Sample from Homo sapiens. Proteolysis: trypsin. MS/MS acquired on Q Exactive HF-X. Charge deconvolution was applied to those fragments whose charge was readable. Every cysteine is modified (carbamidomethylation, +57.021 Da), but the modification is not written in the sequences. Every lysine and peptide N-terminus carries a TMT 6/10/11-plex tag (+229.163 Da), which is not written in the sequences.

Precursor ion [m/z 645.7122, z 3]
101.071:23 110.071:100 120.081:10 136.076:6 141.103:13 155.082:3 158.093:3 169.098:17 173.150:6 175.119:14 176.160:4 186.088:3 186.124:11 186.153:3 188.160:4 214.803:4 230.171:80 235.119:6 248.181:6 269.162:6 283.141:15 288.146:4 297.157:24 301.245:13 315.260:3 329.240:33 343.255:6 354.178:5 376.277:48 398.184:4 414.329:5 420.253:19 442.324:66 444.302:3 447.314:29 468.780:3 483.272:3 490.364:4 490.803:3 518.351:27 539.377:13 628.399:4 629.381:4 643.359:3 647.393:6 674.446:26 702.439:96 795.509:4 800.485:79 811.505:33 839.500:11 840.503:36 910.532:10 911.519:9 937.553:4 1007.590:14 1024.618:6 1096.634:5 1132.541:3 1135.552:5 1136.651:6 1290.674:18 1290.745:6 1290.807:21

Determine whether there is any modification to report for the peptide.
Nope.

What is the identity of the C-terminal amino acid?
Lysine (K)

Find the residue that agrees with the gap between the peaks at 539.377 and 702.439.
A gap of 163.062 fits tyrosine (Y), residue mass 163.063.

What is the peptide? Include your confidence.
VLPYHPAQPGQAAK
Estimated confidence: 99%

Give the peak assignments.
110.07 (imm. H) | 702.44 (b4) | 230.17 (intact tag) | 800.49 (y6) | 442.32 (b2) | 376.28 (y1) | 329.24 (b1) | 811.51 (a5) | 447.31 (y2) | 518.35 (y3) | 674.45 (a4) | 297.16 (internal PAQ) | 101.07 (imm. Q) | 420.25 (b5(2+)) | 169.10 (internal PA) | 283.14 (internal QPG) | 1007.59 (b7) | 539.38 (b3) | 141.10 (internal PA-CO) | 301.25 (a1) | 839.50 (b5) | 911.52 (y7-NH3) | 235.12 (internal HP) | 136.08 (imm. Y) | 354.18 (internal AQPG) | 414.33 (a2) | 1096.63 (y9) | 629.38 (y4-NH3) | 398.18 (internal PYH) | 628.40 (y4-H2O) | 186.09 (internal GQ) | 468.78 (b6(2+)) | 158.09 (internal GQ-CO) | 155.08 (internal PG)

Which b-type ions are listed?
b1, b2, b3, b4, b5, b6 and b7.

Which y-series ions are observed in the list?
y1, y2, y3, y6 and y9.

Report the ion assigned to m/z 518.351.
Ion y3 is the peak at m/z 518.351: the last 3 residues (AAK), charge 1+.

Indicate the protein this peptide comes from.
Chondroitin sulfate synthase 2 (CHPF, Q8IZ52), residues 88 to 101.